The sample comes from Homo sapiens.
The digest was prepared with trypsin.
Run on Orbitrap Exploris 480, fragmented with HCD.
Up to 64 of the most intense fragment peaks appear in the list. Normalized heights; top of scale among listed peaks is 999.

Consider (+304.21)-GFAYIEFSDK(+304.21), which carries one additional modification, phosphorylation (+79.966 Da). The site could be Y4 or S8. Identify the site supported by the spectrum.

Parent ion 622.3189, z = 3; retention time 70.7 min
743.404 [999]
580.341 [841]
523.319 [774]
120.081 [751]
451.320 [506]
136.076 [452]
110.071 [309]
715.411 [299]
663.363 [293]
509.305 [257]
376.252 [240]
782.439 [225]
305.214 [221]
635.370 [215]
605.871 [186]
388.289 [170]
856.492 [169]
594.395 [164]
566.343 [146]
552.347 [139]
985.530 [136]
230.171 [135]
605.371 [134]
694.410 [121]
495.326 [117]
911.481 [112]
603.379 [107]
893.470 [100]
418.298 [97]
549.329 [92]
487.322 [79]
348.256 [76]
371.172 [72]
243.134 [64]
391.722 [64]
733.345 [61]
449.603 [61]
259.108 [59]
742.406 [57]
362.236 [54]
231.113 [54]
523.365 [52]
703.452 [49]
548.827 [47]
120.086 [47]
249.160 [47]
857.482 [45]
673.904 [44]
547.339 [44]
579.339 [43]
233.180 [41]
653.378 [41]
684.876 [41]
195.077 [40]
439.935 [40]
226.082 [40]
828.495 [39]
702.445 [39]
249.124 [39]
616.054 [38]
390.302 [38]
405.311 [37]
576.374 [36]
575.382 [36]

The modification resides on S8; written in full, (+304.21)-GFAYIEFS(+79.97)DK(+304.21). b4+ at 743.404, b5+ at 856.492 and b6+ at 985.530: consistent with S8, not with Y4.

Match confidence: 0.99
Labelled peaks:
451.320: y1+
566.343: y2+
733.345: y3+
362.236: b1+
509.305: b2+
580.341: b3+
743.404: b4+
856.492: b5+
985.530: b6+
635.370: y3-H3PO4+
782.439: y4-H3PO4+
391.722: y4-H3PO4++
911.481: y5-H3PO4+
552.347: a3+
715.411: a4+
828.495: a5+
243.134: internal-IE
120.081: imm(F)
136.076: imm(Y)
305.214: cleaved tag